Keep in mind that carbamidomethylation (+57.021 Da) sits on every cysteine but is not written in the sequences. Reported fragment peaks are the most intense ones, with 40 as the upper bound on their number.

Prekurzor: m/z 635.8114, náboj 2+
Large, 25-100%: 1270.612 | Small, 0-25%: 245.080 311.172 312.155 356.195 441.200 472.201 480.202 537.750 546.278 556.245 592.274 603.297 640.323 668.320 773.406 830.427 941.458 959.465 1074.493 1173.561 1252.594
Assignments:
- b3, 312.155
- b4, 441.200
- b5-H2O, 480.202
- y10²⁺, 537.750
- y4, 546.278
- y5, 603.297
- b7, 668.320
- y7, 773.406
- y8, 830.427
- y9-H2O, 941.458
- y10, 1074.493
- y11, 1173.561
- precursor, 1270.612
Best match: PVDEGGIGFSHR (moderate); or PVDEGGLGFSHR (very low)
The sequence fits with Ile and with Leu.

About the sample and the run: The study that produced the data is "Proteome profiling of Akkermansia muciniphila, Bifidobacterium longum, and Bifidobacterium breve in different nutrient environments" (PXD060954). Sample organism: Akkermansia muciniphila ATCC BAA-835. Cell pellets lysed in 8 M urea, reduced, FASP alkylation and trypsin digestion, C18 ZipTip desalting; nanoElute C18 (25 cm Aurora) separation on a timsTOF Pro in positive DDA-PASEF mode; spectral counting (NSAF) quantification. The sample: strain: ATCC BAA-835; treatment: monoculture; medium: BHI base medium; material: cell pellet; time: 24 h. Digested with trypsin. Mass spectrometer: timsTOF Pro.